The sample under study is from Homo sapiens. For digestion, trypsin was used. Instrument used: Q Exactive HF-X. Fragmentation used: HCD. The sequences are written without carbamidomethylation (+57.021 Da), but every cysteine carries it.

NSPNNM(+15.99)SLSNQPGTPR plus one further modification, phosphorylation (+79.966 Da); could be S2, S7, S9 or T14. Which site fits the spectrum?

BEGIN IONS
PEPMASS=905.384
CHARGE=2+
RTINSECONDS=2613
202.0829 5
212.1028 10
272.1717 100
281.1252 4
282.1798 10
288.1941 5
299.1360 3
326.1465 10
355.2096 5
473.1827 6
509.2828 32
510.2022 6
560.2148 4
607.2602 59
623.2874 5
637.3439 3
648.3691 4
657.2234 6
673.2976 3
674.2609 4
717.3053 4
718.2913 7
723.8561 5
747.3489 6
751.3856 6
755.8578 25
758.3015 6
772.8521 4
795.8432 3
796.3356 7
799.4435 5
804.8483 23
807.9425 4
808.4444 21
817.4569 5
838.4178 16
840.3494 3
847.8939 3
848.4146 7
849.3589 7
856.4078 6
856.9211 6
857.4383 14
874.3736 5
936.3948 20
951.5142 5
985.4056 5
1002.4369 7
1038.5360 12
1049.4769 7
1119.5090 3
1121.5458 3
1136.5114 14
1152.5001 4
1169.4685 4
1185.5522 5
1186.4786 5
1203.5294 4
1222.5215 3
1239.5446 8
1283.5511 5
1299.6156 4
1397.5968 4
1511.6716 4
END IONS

The site is T14: NSPNNM(+15.99)SLSNQPGT(+79.97)PR. Evidence: y5 at 607.2602 and y7 at 849.3589. Fits T14. Does not fit S9. T14 accounts for y5 at 607.2602, y8 at 936.3948 and y9 at 1049.4769, which S7 cannot do. A fit to y5 at 607.2602, y14(2+) at 804.8483 and y8 at 936.3948 is obtained with T14 and not with S2.

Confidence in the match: almost certain, 99%
Peak annotations: 272.1717 = y2 | 510.2022 = y4 | 607.2602 = y5 | 849.3589 = y7 | 936.3948 = y8 | 1049.4769 = y9 | 1136.5114 = y10 | 1283.5511 = y11 | 1397.5968 = y12 | 804.8483 = y14(2+) | 202.0829 = b2 | 299.1360 = b3 | 674.2609 = b6 | 874.3736 = b8 | 355.2096 = y3-H3PO4 | 509.2828 = y5-H3PO4 | 637.3439 = y6-H3PO4 | 717.3053 = y6-H2O | 718.2913 = y6-NH3 | 751.3856 = y7-H3PO4 | 838.4178 = y8-H3PO4 | 951.5142 = y9-H3PO4 | 1038.5360 = y10-H3PO4 | 1299.6156 = y12-H3PO4 | 755.8578 = y14-H3PO4(2+) | 772.8521 = y14-CH4SO(2+) | 795.8432 = y14-H2O(2+) | 796.3356 = y14-NH3(2+) | 281.1252 = b3-H2O | 657.2234 = b6-NH3 | 1186.4786 = b11-NH3 | 212.1028 = int PN | 326.1465 = int PNN | 473.1827 = int PNNM(+15.99) | 560.2148 = int PNNM(+15.99)S | 673.2976 = int PNNM(+15.99)SL